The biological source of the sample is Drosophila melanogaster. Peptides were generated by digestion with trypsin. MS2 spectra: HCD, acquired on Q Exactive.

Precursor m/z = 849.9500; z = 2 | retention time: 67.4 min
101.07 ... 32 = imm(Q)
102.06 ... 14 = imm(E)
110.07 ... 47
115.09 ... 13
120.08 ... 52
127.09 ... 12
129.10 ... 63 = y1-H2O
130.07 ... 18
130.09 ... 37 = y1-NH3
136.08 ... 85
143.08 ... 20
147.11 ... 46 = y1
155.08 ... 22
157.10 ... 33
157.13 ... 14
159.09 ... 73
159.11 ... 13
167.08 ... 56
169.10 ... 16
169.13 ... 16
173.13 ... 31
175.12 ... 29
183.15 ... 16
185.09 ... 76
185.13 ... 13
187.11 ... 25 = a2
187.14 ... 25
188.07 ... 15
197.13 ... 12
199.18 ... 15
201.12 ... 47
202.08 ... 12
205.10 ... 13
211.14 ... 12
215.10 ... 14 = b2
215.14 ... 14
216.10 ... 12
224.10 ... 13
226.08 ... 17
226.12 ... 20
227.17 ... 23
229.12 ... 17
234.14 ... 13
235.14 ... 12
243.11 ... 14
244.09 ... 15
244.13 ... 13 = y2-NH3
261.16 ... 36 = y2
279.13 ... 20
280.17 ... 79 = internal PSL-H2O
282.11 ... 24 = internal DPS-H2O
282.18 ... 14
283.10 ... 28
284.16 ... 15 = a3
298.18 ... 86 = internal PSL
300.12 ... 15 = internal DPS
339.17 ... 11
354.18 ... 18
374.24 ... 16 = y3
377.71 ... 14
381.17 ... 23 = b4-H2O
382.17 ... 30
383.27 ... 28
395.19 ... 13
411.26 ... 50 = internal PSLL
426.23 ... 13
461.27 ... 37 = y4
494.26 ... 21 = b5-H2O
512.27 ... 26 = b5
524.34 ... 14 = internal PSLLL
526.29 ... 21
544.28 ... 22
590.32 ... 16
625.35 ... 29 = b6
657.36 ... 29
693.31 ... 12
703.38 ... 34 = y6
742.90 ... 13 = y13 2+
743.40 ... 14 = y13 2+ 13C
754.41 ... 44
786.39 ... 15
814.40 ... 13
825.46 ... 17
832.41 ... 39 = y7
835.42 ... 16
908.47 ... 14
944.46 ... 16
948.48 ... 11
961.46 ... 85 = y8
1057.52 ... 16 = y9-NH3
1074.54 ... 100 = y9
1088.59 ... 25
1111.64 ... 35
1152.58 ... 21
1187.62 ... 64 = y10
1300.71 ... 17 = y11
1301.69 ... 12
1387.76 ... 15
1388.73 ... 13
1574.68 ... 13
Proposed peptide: VDPSLLLEENQSLNK 99%
Backbone bonds with an ion: 11 of 14
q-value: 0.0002
From protein: Guanine nucleotide-binding protein-like 3 homolog (Ns1, Q8MT06)
Neutral mass: 1697.885 Da
Order taken from the database: V1-D2, P3-S4, N10-Q11